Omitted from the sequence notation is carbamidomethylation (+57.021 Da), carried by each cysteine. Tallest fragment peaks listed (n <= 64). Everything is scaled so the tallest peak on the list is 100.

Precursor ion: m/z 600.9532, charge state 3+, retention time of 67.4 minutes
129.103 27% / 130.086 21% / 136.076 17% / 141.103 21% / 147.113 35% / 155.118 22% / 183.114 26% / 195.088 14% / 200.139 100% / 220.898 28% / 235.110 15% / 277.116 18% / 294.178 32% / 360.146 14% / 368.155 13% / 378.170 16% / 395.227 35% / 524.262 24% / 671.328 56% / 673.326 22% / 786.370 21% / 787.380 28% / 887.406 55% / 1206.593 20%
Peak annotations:
- a2, 200.139
- y5, 671.328
- y7, 887.406
- y3, 395.227
- y1, 147.113
- y2, 294.178
- y4, 524.262
- y1-NH3, 130.086
- y6, 786.370
- internal FE, 277.116
- imm Y, 136.076
- internal HG, 195.088
- internal TEH, 368.155
Candidates:
- NLTEHGYVTDFETFK, 99%
PTMs: none
Chemical formula: C82H117N19O27
Bonds covered: 7 of 14
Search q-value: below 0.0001
Protein's organism: Streptococcus pneumoniae
Neutral mass: 1799.838 Da
Residues whose order the peaks leave open: N1-V8

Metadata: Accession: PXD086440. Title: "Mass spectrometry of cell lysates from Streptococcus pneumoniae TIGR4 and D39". The study's record names Streptococcus pneumoniae TIGR4 and Streptococcus pneumoniae D39. Cell lysates of Streptococcus pneumoniae strains TIGR4, a TIGR4 prp deletion mutant and D39 were fractionated by size-exclusion chromatography to identify an unknown protease. Protein bands from SDS-PAGE of the collected fractions were excised and identified by LC-MS/MS. Sample conditions: strain: D39; genotype: wild type; material: cell lysate; extract: size-exclusion fractions 4-5, >10 kDa, SDS-PAGE band. Protease for the digest: trypsin. What were the spectra measured on? Q Exactive HF.